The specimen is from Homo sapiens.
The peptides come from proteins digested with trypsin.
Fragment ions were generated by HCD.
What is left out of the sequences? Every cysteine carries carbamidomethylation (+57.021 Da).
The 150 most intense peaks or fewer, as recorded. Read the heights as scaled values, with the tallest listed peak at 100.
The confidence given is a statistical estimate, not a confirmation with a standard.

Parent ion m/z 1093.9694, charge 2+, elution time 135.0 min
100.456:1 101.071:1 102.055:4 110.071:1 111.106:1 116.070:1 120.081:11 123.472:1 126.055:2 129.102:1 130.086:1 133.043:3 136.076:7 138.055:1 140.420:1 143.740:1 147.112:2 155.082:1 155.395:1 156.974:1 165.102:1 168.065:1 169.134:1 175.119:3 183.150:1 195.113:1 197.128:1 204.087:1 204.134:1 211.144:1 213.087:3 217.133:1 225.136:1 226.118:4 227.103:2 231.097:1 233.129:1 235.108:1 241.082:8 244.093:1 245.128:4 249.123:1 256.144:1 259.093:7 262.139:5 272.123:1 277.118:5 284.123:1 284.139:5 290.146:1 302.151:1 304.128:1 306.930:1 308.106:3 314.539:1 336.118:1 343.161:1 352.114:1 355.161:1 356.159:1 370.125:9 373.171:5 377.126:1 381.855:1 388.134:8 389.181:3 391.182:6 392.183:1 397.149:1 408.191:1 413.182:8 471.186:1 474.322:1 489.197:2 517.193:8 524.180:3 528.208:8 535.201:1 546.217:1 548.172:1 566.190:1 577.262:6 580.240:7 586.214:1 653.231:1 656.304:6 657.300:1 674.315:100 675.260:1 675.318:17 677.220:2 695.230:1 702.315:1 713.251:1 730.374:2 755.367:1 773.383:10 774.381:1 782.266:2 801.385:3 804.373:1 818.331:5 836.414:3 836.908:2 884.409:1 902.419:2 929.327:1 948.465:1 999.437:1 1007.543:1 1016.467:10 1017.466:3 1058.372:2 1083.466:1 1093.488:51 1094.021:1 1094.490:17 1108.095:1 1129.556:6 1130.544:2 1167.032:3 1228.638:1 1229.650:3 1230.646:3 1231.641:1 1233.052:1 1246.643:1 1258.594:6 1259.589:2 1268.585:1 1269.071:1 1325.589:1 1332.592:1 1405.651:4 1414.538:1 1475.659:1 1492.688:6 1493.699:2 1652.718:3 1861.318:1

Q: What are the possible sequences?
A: EEEFCSFQ(+0.98)INEVPWEDK - very high

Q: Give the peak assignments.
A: 102.055 a1; 120.081 F immonium; 129.102 y1-H2O; 130.086 y1-NH3; 133.043 C(cam) immonium; 147.112 y1; 169.134 int(VP-CO); 197.128 int(VP); 231.097 a2; 235.108 int(SF); 241.082 b2-H2O; 244.093 int(NE); 249.123 int(EF-CO); 256.144 int(PW-CO); 259.093 b2; 262.139 y2; 277.118 int(EF); 284.139 int(PW); 308.106 int(FC); 343.161 int(NEV); 370.125 b3-H2O; 373.171 y3-H2O; 388.134 b3; 391.182 y3; 392.183 y3 isotope; 413.182 int(PWE); 517.193 b4-H2O; 524.180 int(EFCS); 528.208 int(PWED); 535.201 b4; 566.190 int(EEFC); 577.262 y4; 656.304 y5-H2O; 674.315 y5; 675.318 y5 isotope; 677.220 b5-H2O; 695.230 b5; 755.367 y6-H2O; 773.383 y6; 774.381 y6 isotope; 782.266 b6; 884.409 y7-H2O; 902.419 y7; 929.327 b7; 999.437 y8-NH3; 1016.467 y8; 1017.466 y8 isotope; 1058.372 b8; 1129.556 y9; 1258.594 y10; 1259.589 y10 isotope; 1405.651 y11; 1414.538 b11; 1475.659 y12-NH3; 1492.688 y12; 1493.699 y12 isotope; 1652.718 y13

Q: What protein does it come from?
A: Cystatin-D (CST5, P28325), residues 115 to 131.

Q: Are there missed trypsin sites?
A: No missed sites.

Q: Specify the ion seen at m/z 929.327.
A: The m/z 929.327 peak is b7, meaning the first 7 residues (EEEFCSF), charge 1+.

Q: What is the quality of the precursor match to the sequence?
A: We calculate m/z 1093.9648, so the error is +4.2 ppm.